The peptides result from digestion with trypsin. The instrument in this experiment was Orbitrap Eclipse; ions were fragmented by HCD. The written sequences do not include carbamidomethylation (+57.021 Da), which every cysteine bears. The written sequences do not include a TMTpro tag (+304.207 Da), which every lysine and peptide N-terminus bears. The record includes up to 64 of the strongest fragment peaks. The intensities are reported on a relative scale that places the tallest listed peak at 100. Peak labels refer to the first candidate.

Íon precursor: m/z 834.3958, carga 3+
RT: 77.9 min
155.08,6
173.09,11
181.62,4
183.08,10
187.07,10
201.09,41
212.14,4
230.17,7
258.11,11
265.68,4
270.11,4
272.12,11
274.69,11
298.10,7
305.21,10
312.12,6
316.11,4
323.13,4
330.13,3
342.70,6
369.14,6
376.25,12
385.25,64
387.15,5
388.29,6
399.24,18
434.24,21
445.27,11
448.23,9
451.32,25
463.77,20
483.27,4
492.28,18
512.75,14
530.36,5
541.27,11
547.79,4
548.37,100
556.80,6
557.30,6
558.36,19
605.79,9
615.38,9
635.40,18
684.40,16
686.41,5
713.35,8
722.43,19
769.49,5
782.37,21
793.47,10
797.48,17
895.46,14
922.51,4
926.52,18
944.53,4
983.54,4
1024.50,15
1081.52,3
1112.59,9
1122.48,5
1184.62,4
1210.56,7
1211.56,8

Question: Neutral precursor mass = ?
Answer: Subtract 1.00728 from the m/z and multiply the result by 3: 2500.166 Da.

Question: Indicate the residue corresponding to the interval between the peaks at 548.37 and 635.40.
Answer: The spacing comes out at 87.03. That corresponds to serine (S), residue mass 87.03.

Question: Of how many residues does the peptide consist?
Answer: Its length is 18 residues.

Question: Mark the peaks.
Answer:
451.32: y1+
548.37: y2+
274.69: y2++
635.40: y3+
722.43: y4+
793.47: y5+
922.51: y6+
376.25: b1+
713.35: b4+
1122.48: b7+
530.36: y2-H2O+
445.27: b2-H3PO4+
558.36: b3-H3PO4+
615.38: b4-H3PO4+
782.37: b5-H3PO4+
895.46: b6-H3PO4+
1024.50: b7-H3PO4+
1081.52: b8-H3PO4+
1210.56: b9-H3PO4+
258.11: internal-GEA
272.12: internal-AEA
298.10: internal-EGE-H2O
312.12: internal-EAE-H2O
316.11: internal-EGE
330.13: internal-EAE
387.15: internal-EGEA
305.21: tag ion
1211.56: b9-H3PO4+ iso1

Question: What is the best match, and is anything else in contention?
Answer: AS(ph)LGS(ph)LEGEAEAEASSPK
Posterior probability: 99%
Close rivals: none

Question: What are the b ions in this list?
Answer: b1, b4 and b7.

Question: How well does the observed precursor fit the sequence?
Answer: We calculate m/z 834.3950, so the error is +0.9 ppm.

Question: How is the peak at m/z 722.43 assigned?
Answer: The peak at m/z 722.43 is the ion y4+, which here means the last 4 residues (SSPK), charge 1+.